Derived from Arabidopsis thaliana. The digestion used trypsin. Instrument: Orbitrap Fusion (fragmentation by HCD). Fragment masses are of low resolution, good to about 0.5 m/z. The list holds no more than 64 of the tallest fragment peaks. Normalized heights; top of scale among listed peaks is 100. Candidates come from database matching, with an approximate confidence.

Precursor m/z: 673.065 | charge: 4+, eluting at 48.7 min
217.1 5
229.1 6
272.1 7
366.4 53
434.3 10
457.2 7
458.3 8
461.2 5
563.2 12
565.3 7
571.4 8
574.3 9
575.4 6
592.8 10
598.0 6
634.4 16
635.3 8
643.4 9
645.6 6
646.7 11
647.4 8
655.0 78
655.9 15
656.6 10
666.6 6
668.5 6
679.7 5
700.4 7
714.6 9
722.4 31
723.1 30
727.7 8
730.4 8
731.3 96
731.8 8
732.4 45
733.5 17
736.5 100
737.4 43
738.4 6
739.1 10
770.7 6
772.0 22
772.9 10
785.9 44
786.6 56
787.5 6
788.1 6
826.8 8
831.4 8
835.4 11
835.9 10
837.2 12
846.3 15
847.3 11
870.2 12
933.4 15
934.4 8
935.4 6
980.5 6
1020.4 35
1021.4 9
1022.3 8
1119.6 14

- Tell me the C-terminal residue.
  R = arginine.

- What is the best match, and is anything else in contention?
  KEEAIEHLGADDYVVSSDPAEMQR
Conf.: near certain

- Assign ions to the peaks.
  b13^2 736.5
y6 731.3
b12^2 655.0
y6^2 366.4
b14^2 785.9
y9 1020.4
y5 634.4
y7 846.3
y8 933.4
y10 1119.6
y4 563.2
b16-H2O^2 or y16^2 870.2
b15^2 835.4
y3 434.3
y9 13C 1021.4
y8 13C 934.4
y5 13C 635.3
b5 571.4
b4 458.3
b6 700.4

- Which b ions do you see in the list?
  b4, b5, b6, b12, b13, b14 and b15.

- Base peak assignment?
  The ion at m/z 736.5 is b13^2, corresponding to the first 13 residues (KEEAIEHLGADDY), charge 2+.

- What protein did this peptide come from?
  Cinnamyl alcohol dehydrogenase 4 (CAD4, P48523), residues 218 to 241 (other genes whose proteins hold it: 1).

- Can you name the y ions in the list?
  y3, y4, y5, y6, y7, y8, y9 and y10.